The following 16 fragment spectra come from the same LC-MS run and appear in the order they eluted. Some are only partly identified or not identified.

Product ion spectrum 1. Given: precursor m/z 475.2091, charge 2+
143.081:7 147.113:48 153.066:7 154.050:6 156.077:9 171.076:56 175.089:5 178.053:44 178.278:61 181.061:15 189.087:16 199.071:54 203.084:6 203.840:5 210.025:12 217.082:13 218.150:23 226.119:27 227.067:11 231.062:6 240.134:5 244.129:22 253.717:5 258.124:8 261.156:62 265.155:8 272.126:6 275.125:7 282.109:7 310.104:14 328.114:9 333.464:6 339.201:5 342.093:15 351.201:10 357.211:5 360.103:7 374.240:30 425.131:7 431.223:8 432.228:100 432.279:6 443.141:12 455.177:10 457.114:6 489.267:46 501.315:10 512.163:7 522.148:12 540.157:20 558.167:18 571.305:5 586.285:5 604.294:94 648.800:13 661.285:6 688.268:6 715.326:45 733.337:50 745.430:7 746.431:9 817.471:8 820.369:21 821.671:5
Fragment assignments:
y1	147.113
a2	189.087
b2-H2O	199.071
b2	217.082
internal DD	231.062
y2-NH3	244.129
y2	261.156
b3-H2O	328.114
internal EDD-H2O	342.093
y3-NH3	357.211
internal EDD	360.103
y3	374.240
b4-H2O	443.141
y4	489.267
b5-H2O	558.167
y5-H2O	586.285
y5	604.294
y6-H2O	715.326
y6	733.337
y7	820.369
First choice: ESEDDLNK (confidence 99%)
Modified residues: none; Molecular formula: C37H60N10O19; Calculated monoisotopic mass: 948.4036 Da; Precursor error: +0.0 ppm; Bond coverage: 7 of 7; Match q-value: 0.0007; Species: Homo sapiens

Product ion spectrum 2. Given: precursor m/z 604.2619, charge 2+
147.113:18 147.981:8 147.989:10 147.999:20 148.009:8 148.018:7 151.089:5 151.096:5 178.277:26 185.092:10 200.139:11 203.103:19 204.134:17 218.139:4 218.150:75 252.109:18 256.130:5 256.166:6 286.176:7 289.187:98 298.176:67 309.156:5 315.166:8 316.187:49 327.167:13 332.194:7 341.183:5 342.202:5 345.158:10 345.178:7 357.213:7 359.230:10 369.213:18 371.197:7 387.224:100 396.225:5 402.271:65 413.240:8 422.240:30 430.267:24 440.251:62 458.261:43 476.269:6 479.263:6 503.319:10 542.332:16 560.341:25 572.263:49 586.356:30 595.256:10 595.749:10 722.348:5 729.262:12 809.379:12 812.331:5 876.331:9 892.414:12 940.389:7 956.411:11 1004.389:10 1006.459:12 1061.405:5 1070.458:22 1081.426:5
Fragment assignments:
y1	147.113
y2	204.134
b2	252.109
y3-NH3	315.166
y3	332.194
y4	479.263
precursor-CH4SO++	572.263
precursor-H2O++	595.256
precursor-NH3++	595.749
y7	722.348
b7	729.262
y8	809.379
b8-CH4SO	812.331
b8	876.331
y9-CH4SO	892.414
b9-CH4SO	940.389
y9	956.411
b9	1004.389
y10-CH4SO	1006.459
b10	1061.405
y10	1070.458
First choice: HNM(+15.99)SGGEFQGK (confidence 90%)
Modified residues: oxidation on M3; Molecular formula: C49H74N16O18S; Calculated monoisotopic mass: 1206.5088 Da; Precursor error: +0.4 ppm; Bond coverage: 8 of 10; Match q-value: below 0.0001; Species: Homo sapiens

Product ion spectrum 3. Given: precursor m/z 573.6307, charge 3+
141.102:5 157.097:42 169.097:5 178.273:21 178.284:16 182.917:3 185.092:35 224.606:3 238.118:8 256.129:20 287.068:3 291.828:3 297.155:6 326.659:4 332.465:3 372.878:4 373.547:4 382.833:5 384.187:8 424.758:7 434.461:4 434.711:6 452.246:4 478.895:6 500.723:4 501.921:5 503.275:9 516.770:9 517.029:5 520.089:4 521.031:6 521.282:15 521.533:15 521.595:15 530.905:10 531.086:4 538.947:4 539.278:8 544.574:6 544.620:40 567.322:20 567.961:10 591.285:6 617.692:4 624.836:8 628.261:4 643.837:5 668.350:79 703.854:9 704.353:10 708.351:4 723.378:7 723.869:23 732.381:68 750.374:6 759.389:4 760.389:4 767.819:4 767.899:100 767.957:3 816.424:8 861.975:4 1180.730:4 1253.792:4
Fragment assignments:
internal PA-CO	141.102
a2	157.097
internal PA	169.097
b2	185.092
b3-H2O	238.118
b3	256.129
internal PAQ	297.155
b4	384.187
y15+++	544.620
y10++	567.322
y11++	624.836
y12++	668.350
y13-H2O++	723.378
y13-NH3++	723.869
y13++	732.381
y14-NH3++	759.389
y14++	767.899
y15++	816.424
First choice: SPAQSDSTTQRRTVGK (confidence 90%)
Modified residues: none; Molecular formula: C68H119N25O27; Calculated monoisotopic mass: 1717.8707 Da; Precursor error: -0.3 ppm; Bond coverage: 6 of 15; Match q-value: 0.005

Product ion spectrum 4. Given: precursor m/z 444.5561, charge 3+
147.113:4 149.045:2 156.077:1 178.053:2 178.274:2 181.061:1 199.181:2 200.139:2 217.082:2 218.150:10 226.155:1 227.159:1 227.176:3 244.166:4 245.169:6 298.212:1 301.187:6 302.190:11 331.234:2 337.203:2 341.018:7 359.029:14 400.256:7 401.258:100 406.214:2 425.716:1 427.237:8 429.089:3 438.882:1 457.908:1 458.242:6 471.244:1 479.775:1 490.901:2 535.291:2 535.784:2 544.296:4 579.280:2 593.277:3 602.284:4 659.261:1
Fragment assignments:
y1	147.113
a2	217.082
y5++	337.203
y9+++	406.214
precursor-NH3+++	438.882
y7++	479.775
y8-H2O++	535.291
y8-NH3++	535.784
y8++	544.296
b9++	593.277
b5	659.261
First choice: DEEREQRLEK (confidence 90%)
Modified residues: none; Molecular formula: C53H90N18O22; Calculated monoisotopic mass: 1330.6477 Da; Precursor error: -0.9 ppm; Bond coverage: 5 of 9; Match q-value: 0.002; Species: Homo sapiens

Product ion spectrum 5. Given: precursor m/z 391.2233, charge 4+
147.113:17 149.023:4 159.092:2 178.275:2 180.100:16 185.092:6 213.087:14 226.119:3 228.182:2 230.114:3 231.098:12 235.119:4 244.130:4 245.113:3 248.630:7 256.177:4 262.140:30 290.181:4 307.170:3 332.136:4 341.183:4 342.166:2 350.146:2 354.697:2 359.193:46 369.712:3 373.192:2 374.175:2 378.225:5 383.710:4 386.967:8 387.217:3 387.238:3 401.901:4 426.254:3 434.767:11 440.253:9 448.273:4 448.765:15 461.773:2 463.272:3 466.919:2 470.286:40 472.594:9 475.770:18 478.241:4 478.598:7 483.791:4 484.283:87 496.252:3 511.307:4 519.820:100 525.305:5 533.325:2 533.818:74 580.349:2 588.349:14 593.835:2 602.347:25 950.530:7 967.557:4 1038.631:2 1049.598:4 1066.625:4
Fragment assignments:
y1	147.113
y3++	180.100
internal PD-CO	185.092
internal PD	213.087
internal HP	235.119
y2-H2O	244.130
y2-NH3	245.113
y4++	248.630
y2	262.140
b4++	307.170
y3-H2O	341.183
y3-NH3	342.166
internal HPD	350.146
y3	359.193
b6-NH3++	383.710
precursor-NH3++++	386.967
precursor-NH3++++ 13C	387.217
b10+++	401.901
b7-NH3++	440.253
b7++	448.765
b12+++	472.594
b8-NH3++	475.770
y4-H2O	478.241
b8++	484.283
y4	496.252
b9-NH3++	525.305
b9++	533.818
b10-NH3++	593.835
b10++	602.347
b8-NH3	950.530
b8	967.557
a9	1038.631
b9-NH3	1049.598
b9	1066.625
First choice: HYRRAVLAVHPDK (confidence 99%)
Modified residues: none; Molecular formula: C70H112N24O17; Calculated monoisotopic mass: 1560.8637 Da; Precursor error: +0.2 ppm; Bond coverage: 7 of 12; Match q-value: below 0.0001; Species: Homo sapiens

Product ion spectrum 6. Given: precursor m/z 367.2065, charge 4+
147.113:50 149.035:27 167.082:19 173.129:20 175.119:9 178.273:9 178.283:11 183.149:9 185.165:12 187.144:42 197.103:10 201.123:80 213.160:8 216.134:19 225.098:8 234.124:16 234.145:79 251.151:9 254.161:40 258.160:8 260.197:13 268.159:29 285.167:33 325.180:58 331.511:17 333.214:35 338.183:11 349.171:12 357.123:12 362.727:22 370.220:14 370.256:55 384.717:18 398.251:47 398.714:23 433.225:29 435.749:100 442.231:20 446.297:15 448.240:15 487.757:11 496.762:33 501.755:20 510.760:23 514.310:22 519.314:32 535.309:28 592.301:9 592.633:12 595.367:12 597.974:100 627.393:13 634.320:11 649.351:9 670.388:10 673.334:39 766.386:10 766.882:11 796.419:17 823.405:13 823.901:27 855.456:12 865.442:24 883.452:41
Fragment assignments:
y1	147.113
internal LV-CO	185.165
internal SH-CO	197.103
internal LV	213.160
y2-H2O	216.134
internal SH	225.098
y2	234.145
internal IH	251.151
b4++	268.159
b2	285.167
b5++	325.180
y3	333.214
internal SHL	338.183
a3	370.256
b3	398.251
b6++	398.714
b7-H2O++	433.225
b7++	442.231
y4	446.297
b8-H2O++	501.755
b8++	510.760
b4	535.309
b5	649.351
y6	670.388
b6	796.419
a7	855.456
b7-H2O	865.442
b7	883.452
First choice: RQIHNFSHLVSK (confidence 99%)
Modified residues: none; Molecular formula: C65H104N22O17; Calculated monoisotopic mass: 1464.7950 Da; Precursor error: +1.3 ppm; Bond coverage: 10 of 11; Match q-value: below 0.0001; Species: Homo sapiens

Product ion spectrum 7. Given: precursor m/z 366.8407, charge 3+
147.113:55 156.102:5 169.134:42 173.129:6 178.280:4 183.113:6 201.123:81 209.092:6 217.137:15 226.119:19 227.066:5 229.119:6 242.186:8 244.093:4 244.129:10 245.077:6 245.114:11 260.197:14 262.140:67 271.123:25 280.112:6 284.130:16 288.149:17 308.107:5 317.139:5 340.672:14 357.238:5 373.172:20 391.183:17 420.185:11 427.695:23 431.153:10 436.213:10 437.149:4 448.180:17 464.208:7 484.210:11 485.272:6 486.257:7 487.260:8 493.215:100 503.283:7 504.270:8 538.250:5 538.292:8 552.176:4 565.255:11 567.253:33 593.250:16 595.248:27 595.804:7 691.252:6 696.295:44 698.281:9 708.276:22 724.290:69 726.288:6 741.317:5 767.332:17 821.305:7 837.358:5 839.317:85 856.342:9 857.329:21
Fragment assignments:
y1	147.113
a2	217.137
y2-H2O	244.129
y2-NH3	245.114
y2	262.140
y3-H2O	373.172
y3	391.183
y6++	427.695
internal C(+57.02)FE	437.149
internal MRC(+57.02)	448.180
internal RC(+57.02)F	464.208
y7-H2O++	484.210
y7++	493.215
y4	538.250
internal C(+57.02)FED	552.176
internal RC(+57.02)FE	593.250
internal MRC(+57.02)F	595.248
y5	698.281
First choice: LMRC(+57.02)FEDK (confidence 99%)
Modified residues: carbamidomethylation on C4; Molecular formula: C46H75N13O14S2; Calculated monoisotopic mass: 1097.4998 Da; Precursor error: +0.4 ppm; Bond coverage: 7 of 7; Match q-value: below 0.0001

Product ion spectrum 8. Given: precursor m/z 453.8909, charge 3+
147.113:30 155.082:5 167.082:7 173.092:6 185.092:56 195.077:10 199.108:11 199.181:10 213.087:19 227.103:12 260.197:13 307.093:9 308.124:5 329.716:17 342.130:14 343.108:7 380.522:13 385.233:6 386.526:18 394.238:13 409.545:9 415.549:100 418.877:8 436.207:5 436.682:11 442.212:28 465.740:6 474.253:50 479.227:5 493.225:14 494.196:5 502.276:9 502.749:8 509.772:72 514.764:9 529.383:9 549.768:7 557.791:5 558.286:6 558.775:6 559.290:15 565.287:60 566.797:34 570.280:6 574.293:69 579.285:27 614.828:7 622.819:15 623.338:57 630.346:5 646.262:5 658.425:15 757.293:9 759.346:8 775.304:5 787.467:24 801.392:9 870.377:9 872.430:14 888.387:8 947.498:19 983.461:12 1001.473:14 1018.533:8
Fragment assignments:
y1	147.113
a2	185.092
b2-H2O	195.077
internal PE-CO	199.108
b2	213.087
internal PE	227.103
y2	260.197
y5++	329.716
b3	342.130
y6-H2O++	385.233
y6++	394.238
y10+++	415.549
y7-NH3++	465.740
y7++	474.253
b8++	494.196
y8++	509.772
y4	529.383
y9-H2O++	565.287
y9++	574.293
y10++	622.819
y5	658.425
y6	787.467
y7	947.498
y8	1018.533
First choice: DPEAC(+57.02)EERILK (confidence 99%)
Modified residues: carbamidomethylation on C5; Molecular formula: C56H94N16O21S; Calculated monoisotopic mass: 1358.6500 Da; Precursor error: +0.6 ppm; Bond coverage: 10 of 10; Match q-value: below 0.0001; Species: Homo sapiens

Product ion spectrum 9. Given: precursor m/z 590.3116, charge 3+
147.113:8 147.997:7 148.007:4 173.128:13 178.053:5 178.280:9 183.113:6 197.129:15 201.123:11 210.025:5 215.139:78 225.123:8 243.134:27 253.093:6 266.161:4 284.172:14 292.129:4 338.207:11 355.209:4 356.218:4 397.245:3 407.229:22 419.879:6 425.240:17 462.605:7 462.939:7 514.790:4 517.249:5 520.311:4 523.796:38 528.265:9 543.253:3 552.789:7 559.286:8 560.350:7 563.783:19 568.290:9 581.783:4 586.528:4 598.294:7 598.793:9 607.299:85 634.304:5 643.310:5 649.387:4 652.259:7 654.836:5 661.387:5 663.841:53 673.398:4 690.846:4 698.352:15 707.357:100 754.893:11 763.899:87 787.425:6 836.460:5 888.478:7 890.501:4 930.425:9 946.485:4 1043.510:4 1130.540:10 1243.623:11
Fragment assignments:
y1	147.113
internal LS-CO	173.128
internal LS-H2O	183.113
internal LS	201.123
a2	215.139
b2-H2O	225.123
b2	243.134
y2-H2O	266.161
y2	284.172
b3-H2O	338.207
y3	355.209
b3	356.218
b4-H2O	425.240
y9++	528.265
internal REQE	543.253
y10++	563.783
y11-H2O++	598.294
y11-H2O++ 13C	598.793
y11++	607.299
y12-H2O++	654.836
y12++	663.841
y13-H2O++	698.352
y13++	707.357
y14-H2O++	754.893
y14++	763.899
First choice: EILSLSASREQEAAHK (confidence 99%)
Modified residues: none; Molecular formula: C74H125N23O27; Calculated monoisotopic mass: 1767.9115 Da; Precursor error: +0.8 ppm; Bond coverage: 9 of 15; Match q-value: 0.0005; Species: Homo sapiens

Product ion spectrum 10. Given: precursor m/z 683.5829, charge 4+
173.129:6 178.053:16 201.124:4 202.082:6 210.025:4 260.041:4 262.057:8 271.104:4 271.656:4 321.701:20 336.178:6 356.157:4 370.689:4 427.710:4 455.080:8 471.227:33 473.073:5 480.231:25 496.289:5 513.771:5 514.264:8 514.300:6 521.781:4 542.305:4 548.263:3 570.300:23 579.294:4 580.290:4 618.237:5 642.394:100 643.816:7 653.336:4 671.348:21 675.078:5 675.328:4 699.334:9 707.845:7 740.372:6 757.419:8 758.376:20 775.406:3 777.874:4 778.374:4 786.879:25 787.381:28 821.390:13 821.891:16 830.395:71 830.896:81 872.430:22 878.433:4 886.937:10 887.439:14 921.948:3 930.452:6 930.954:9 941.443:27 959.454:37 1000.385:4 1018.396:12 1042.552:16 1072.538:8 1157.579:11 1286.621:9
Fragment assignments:
internal VT-CO	173.129
internal VT	201.124
internal SN	202.082
y5++	321.701
b6++	336.178
b7-H2O++	370.689
b8-H2O++	427.710
b4	471.227
b9++	480.231
internal PRLE	496.289
y9++	521.781
a5	542.305
b5	570.300
y10++	579.294
b11++	580.290
y5	642.394
y11++	643.816
b6-H2O	653.336
b6	671.348
y12-NH3++	699.334
y12++	707.845
b7-H2O	740.372
y6	757.419
b7	758.376
y14-H2O++	777.874
y14-H2O++ 13C	778.374
y14++	786.879
y14++ 13C	787.381
y15-H2O++	821.390
y15-H2O++ 13C	821.891
y15++	830.395
y15++ 13C	830.896
b8	872.430
y16++	886.937
y16++ 13C	887.439
y17-NH3++	921.948
b9-H2O	941.443
b9	959.454
y9	1042.552
b10	1072.538
y10	1157.579
y11	1286.621
First choice: DARQVTSNSLSGTQEDGLDDPRLEK (confidence 99%)
Modified residues: none; Molecular formula: C110H183N35O46; Calculated monoisotopic mass: 2730.3056 Da; Precursor error: -1.2 ppm; Bond coverage: 14 of 24; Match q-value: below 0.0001; Species: Homo sapiens

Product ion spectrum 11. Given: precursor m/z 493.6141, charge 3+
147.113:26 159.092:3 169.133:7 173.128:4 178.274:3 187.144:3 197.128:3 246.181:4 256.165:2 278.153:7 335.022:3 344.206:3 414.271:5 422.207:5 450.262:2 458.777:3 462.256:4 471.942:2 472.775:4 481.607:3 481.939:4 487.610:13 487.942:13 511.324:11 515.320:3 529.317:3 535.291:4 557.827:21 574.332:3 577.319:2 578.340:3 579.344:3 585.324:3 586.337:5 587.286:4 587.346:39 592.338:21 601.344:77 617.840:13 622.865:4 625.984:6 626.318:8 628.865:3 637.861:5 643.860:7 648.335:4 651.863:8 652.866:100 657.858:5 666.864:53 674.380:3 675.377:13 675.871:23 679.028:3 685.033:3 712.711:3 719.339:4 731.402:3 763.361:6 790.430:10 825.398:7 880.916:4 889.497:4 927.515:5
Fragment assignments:
y1	147.113
y2	278.153
b6++	344.206
y4	422.207
b9++	472.775
precursor-H2O+++	487.610
precursor-NH3+++	487.942
b10++	529.317
y5	535.291
b11++	557.827
b12-H2O++	592.338
b12++	601.344
y11-NH3++	617.840
b13-H2O++	657.858
b13++	666.864
y12-NH3++	674.380
b9-NH3	927.515
First choice: GGLFRRGSLLGSMK (confidence 90%)
Modified residues: none; Molecular formula: C64H111N21O17S; Calculated monoisotopic mass: 1477.8188 Da; Precursor error: +1.2 ppm; Bond coverage: 6 of 13; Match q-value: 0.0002

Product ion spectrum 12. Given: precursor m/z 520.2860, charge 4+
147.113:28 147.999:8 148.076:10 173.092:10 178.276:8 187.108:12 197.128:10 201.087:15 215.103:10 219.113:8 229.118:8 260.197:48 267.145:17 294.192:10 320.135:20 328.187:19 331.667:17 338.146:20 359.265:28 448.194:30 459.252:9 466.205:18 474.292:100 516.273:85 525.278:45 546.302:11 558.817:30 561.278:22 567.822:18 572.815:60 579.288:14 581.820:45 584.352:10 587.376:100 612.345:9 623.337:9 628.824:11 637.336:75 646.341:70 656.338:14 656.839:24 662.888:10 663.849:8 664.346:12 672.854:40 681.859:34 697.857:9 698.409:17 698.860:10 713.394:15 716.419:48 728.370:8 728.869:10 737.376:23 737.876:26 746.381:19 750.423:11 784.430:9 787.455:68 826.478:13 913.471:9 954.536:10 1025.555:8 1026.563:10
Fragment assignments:
y1	147.113
a2	173.092
internal DV-CO	187.108
b2	201.087
internal DV	215.103
internal ID	229.118
y2	260.197
y5++	294.192
b3-H2O	320.135
internal IDV	328.187
b6-H2O++	331.667
b3	338.146
y3	359.265
b4-H2O	448.194
b8-H2O++	459.252
b4	466.205
y4	474.292
b9-H2O++	516.273
b9++	525.278
b5-H2O	561.278
b10-H2O++	572.815
b5	579.288
b10++	581.820
y5	587.376
b11-H2O++	637.336
b11++	646.341
b12-H2O++	672.854
b12++	681.859
y6-H2O	698.409
y6	716.419
b13-H2O++	737.376
b13-H2O++ 13C	737.876
b13++	746.381
y13++	750.423
y7	787.455
First choice: EAHQITVRNLEAEIDVLK (confidence 99%)
Modified residues: none; Molecular formula: C90H152N26O30; Calculated monoisotopic mass: 2077.1168 Da; Precursor error: -0.9 ppm; Bond coverage: 13 of 17; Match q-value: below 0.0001; Species: Homo sapiens

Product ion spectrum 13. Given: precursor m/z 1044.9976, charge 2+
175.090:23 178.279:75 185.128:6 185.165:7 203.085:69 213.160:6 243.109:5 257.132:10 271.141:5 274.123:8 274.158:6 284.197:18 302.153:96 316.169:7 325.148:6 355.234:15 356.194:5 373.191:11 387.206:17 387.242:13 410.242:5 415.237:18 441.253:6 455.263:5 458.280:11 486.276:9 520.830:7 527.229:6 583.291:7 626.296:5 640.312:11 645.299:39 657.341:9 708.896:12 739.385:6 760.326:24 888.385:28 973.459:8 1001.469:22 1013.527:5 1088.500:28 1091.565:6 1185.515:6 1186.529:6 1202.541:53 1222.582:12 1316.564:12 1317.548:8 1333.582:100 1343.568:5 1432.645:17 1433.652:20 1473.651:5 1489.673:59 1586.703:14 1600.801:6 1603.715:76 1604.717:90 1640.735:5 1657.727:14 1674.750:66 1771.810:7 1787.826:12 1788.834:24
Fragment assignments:
a2	175.090
internal LA	185.128
internal VL-CO	185.165
b2	203.085
internal VL	213.160
internal ANG	243.109
internal NGV	271.141
a3	274.158
internal AVL	284.197
b3	302.153
internal AVLA	355.234
internal LANG	356.194
a4	387.242
b4	415.237
a5	458.280
b5	486.276
b6-NH3	583.291
b7-NH3	640.312
y5	645.299
b7	657.341
b8-NH3	739.385
y6	760.326
y7	888.385
y8	1001.469
y9	1088.500
y10-NH3	1185.515
y10	1202.541
y11-NH3	1316.564
y11	1333.582
y12	1432.645
y12 13C	1433.652
y13	1489.673
y14-NH3	1586.703
b15	1600.801
y14	1603.715
y14 13C	1604.717
y15-NH3	1657.727
y15	1674.750
y16	1787.826
y16 13C	1788.834
First choice: MAVLANGVMNSLQDRYGSY (confidence 99%)
Modified residues: none; Molecular formula: C89H141N25O29S2; Calculated monoisotopic mass: 2087.9768 Da; Precursor error: +1.8 ppm; Bond coverage: 14 of 18; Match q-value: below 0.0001

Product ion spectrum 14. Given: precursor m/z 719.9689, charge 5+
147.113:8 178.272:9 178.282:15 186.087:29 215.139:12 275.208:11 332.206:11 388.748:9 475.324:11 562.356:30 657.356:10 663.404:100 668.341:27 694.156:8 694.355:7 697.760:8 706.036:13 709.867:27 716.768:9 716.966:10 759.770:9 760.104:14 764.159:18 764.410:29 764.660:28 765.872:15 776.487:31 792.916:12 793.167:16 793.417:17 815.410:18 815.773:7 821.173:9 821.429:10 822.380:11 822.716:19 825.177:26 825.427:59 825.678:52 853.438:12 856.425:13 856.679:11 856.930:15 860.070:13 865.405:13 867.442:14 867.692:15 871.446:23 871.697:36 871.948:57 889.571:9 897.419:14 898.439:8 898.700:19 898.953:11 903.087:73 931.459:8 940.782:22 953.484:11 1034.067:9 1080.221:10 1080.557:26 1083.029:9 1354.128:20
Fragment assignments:
y1	147.113
y2	275.208
y6++	332.206
y7++	388.748
y4	475.324
y5	562.356
y6	663.404
b13++	765.872
y7	776.487
b20+++	822.380
b20+++ 13C	822.716
b21+++	860.070
y8	889.571
b22+++	903.087
b23+++	940.782
b22++	1354.128
First choice: (+42.01)-AGQEDPVQREIHQDWANREYIEIITSSIKK (confidence 90%)
Modified residues: acetylation on the N-terminus; Molecular formula: C157H247N45O52; Calculated monoisotopic mass: 3594.8067 Da; Precursor error: +0.4 ppm; Bond coverage: 10 of 29; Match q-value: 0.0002

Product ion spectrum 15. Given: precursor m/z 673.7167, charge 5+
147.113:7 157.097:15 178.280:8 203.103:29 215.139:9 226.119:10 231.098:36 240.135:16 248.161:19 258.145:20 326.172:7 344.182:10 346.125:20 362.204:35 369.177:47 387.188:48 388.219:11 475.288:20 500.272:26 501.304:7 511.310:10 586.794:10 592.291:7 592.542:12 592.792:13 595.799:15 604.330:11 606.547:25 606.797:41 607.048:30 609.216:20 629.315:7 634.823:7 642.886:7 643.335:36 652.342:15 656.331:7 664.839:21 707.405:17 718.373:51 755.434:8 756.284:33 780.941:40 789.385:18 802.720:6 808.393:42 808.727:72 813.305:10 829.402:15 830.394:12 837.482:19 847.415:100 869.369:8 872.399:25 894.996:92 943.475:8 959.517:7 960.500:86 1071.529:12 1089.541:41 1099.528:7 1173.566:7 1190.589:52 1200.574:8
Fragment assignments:
y1	147.113
y9+++	362.204
y4	511.310
y6	755.434
b6	813.305
y7-NH3	837.482
First choice: MC(+57.02)PNYFIPQC(+57.02)NM(+15.99)LEHLSEETVMLHARK (confidence 45%); alternatively M(+15.99)C(+57.02)PNYFIPQC(+57.02)NMLEHLSEETVMLHARK (confidence 5%); alternatively MC(+57.02)PNYFIPQC(+57.02)NMLEHLSEETVM(+15.99)LHARK (confidence 5%); alternatively none of these (confidence 45%)

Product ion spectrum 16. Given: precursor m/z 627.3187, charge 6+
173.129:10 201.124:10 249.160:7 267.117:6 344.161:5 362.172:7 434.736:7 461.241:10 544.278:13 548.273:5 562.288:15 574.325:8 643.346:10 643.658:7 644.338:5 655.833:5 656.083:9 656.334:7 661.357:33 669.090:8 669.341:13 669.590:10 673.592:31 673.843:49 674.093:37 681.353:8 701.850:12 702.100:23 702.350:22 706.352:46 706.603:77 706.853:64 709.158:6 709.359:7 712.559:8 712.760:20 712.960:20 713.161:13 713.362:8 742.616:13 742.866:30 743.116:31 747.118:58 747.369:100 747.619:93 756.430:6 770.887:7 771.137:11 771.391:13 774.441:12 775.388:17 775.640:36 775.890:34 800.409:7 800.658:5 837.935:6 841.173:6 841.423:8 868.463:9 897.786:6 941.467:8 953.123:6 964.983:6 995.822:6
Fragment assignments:
a2	173.129
b2	201.124
y7++	434.736
b5-H2O	544.278
b5	562.288
b6-H2O	643.346
y16+++	643.658
b6	661.357
y17+++	681.353
b7-H2O	756.430
b7	774.441
y13++	800.409
y7	868.463
y23+++	941.467
y16++	964.983
y24+++	995.822
First choice: LSPTYVLYMAC(+57.02)RYVLSNQYRPDISPTERTHK (confidence 90%)
Modified residues: carbamidomethylation on C11; Molecular formula: C167H260N46O49S2; Calculated monoisotopic mass: 3757.8709 Da; Precursor error: -0.6 ppm; Bond coverage: 9 of 30; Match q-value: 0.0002; Species: Homo sapiens

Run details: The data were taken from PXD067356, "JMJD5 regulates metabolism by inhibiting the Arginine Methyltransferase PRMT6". Species listed for the study: Homo sapiens and Mus musculus. Protease for the digest: trypsin. Fragmentation by HCD; spectra measured on Orbitrap Fusion Lumos.